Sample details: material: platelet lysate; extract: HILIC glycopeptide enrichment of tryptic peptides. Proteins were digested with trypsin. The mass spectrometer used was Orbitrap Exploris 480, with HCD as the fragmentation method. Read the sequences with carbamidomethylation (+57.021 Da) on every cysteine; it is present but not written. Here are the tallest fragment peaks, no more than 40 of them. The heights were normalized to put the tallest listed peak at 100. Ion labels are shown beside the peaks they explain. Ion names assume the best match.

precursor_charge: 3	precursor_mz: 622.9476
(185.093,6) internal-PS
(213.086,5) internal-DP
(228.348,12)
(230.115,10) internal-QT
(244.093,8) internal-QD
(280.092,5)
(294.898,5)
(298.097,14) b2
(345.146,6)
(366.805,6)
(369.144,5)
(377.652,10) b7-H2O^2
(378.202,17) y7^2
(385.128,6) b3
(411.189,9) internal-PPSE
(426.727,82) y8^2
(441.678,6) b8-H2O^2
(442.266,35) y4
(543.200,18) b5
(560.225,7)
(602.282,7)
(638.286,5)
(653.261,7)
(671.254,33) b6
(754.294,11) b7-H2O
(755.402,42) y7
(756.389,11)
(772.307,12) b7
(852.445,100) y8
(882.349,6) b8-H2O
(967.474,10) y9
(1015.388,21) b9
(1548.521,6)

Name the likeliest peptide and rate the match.
CHSSAQTQDPPSEPPTK (firm, 99%)

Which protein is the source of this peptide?
Transmembrane protein C1orf162 homolog (Q3U7U4), residues 64 to 80.